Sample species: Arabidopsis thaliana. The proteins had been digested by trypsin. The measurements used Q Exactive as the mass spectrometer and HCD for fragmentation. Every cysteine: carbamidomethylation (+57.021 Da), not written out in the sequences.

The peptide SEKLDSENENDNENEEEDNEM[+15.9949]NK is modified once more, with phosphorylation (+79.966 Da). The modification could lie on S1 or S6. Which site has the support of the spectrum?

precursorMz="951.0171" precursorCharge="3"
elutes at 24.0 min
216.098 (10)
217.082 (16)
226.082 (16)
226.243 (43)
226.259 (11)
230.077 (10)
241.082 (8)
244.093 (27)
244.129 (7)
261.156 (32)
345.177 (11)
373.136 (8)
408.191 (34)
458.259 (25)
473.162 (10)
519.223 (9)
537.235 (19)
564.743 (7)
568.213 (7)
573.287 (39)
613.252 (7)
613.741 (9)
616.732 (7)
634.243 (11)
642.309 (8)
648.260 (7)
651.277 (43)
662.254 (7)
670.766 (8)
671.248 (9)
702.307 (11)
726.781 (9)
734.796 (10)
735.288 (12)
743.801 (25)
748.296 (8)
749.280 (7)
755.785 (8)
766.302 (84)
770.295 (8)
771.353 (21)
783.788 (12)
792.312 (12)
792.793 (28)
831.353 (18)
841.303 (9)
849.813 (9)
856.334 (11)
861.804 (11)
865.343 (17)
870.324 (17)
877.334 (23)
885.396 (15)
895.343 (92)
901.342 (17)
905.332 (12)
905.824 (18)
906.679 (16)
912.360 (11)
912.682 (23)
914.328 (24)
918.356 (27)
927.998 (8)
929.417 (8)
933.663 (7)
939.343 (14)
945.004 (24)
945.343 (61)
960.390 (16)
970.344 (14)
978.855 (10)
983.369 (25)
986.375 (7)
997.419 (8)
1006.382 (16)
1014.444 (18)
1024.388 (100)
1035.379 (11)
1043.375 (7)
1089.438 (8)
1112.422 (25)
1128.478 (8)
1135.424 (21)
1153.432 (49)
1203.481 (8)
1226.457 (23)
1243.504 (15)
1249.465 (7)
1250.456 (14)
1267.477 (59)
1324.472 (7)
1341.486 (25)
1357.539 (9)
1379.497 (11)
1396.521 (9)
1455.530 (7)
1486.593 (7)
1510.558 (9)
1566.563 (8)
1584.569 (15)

Answer: S6 (SEKLDS[+79.9663]ENENDNENEEEDNEM[+15.9949]NK). Modification at S6 explains b2+ at 217.082, b4+ at 458.259 and b5+ at 573.287; modification at S1 does not.

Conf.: 99%
Matched peaks: {"y2+": 261.156, "y3+": 408.191, "y4+": 537.235, "y5+": 651.277, "y6+": 766.302, "y7+": 895.343, "y8+": 1024.388, "y9+": 1153.432, "y10+": 1267.477, "y10++": 634.243, "y11+": 1396.521, "y12+": 1510.558, "y12++": 755.785, "y14++": 870.324, "b2+": 217.082, "b3+": 345.177, "b4+": 458.259, "b5+": 573.287, "b8+": 983.369, "b9+": 1112.422, "b10+": 1226.457, "b11+": 1341.486, "b11++": 671.248, "b12+": 1455.530, "b13+": 1584.569, "b13++": 792.793, "b14++": 849.813, "b15++": 914.328, "b16++": 978.855, "b17++": 1043.375, "y2-NH3+": 244.129, "y4-H2O+": 519.223, "y6-CH4SO+": 702.307, "y6-H2O+": 748.296, "y6-NH3+": 749.280, "y7-CH4SO+": 831.353, "y7-H2O+": 877.334, "y8-CH4SO+": 960.390, "y8-H2O+": 1006.382, "y9-CH4SO+": 1089.438, "y9-H2O+": 1135.424, "y9-H2O++": 568.213, "y10-CH4SO+": 1203.481, "y10-H2O+": 1249.465, "y10-NH3+": 1250.456, "y11-NH3+": 1379.497, "y14-NH3++": 861.804, "b6-H3PO4+": 642.309, "b7-H3PO4+": 771.353, "b8-H3PO4+": 885.396, "b9-H3PO4+": 1014.444, "b10-H3PO4+": 1128.478, "b10-H3PO4++": 564.743, "b11-H3PO4+": 1243.504, "b11-NH3+": 1324.472, "b12-H3PO4+": 1357.539, "b13-H3PO4+": 1486.593, "b13-H2O+": 1566.563, "b13-H3PO4++": 743.801, "b13-H2O++": 783.788, "b14-NH3++": 841.303, "b15-H3PO4++": 865.343, "b15-H2O++": 905.332, "b15-NH3++": 905.824, "b16-NH3++": 970.344, "prec-H3PO4+++": 918.356, "prec-H2O+++": 945.004, "prec-NH3+++": 945.343, "internal EN-CO": 216.098, "internal EN-H2O": 226.082, "internal ND": 230.077, "internal EN": 244.093, "internal ENE": 373.136, "internal NEND": 473.162}